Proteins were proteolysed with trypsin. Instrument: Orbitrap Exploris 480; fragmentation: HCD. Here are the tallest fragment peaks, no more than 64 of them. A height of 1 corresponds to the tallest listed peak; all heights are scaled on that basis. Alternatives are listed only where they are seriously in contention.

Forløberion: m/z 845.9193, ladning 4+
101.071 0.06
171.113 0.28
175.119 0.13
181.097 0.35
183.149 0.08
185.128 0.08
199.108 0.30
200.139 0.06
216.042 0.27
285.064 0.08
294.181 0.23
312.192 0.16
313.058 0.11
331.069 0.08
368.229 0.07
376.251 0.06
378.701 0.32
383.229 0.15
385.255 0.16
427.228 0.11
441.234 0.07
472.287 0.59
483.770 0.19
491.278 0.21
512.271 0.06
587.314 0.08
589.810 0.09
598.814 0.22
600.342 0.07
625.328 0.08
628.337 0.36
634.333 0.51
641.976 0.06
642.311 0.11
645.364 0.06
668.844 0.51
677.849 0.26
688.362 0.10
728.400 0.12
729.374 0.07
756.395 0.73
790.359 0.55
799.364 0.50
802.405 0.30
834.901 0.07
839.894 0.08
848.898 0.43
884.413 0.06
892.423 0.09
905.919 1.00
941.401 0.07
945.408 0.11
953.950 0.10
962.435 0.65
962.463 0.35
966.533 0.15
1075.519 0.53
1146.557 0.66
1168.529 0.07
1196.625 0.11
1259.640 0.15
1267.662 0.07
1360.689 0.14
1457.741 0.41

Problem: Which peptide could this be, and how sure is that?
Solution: [TMTpro]-ADHQPLTEASY[Phospho]VNLPTIALC[Carbamidomethyl]NTDSPLR
Reliability: very high

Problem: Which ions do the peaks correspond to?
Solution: {"101.071": "immonium Q", "171.113": "internal PT-CO", "175.119": "y1", "181.097": "internal PT-H2O", "185.128": "internal IA", "199.108": "internal PT", "216.042": "immonium Y(ph)", "294.181": "internal PLT-H2O", "312.192": "internal PLT", "313.058": "internal SY[Phospho]-H2O", "331.069": "internal SY[Phospho]", "368.229": "y3-NH3", "376.251": "b1", "378.701": "b4 2+", "383.229": "internal PTIA", "385.255": "y3", "427.228": "b5 2+", "441.234": "internal PLTE", "472.287": "y4", "483.770": "b6 2+", "491.278": "b2", "512.271": "internal PLTEA", "587.314": "y5", "589.810": "b8-H2O 2+", "598.814": "b8 2+", "600.342": "a3", "625.328": "b9-H2O 2+", "628.337": "b3", "634.333": "b9 2+", "668.844": "b10-H2O 2+", "677.849": "b10 2+", "688.362": "y6", "728.400": "a4", "729.374": "y13 2+", "756.395": "b4", "790.359": "b11-H2O 2+", "799.364": "b11 2+", "802.405": "y7", "839.894": "b12-H2O 2+", "848.898": "b12 2+", "905.919": "b13 2+", "945.408": "y8-NH3", "953.950": "b14-NH3 2+", "962.435": "y8", "962.463": "b14 2+", "966.533": "b6", "1075.519": "y9", "1146.557": "y10", "1196.625": "b8", "1259.640": "y11", "1267.662": "b9", "1360.689": "y12", "1457.741": "y13"}

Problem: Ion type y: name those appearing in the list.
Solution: y1, y3, y4, y5, y6, y7, y8, y9, y10, y11, y12 and y13.

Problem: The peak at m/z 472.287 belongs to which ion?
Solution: The signal at m/z 472.287 is annotated y4: the last 4 residues (SPLR), charge 1+.

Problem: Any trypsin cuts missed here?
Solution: No site was missed.

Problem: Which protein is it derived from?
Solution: Small ribosomal subunit protein uS2B (RPSA2, A0A8I5KQE6), residues 129 to 155 (other genes whose proteins hold it: 1).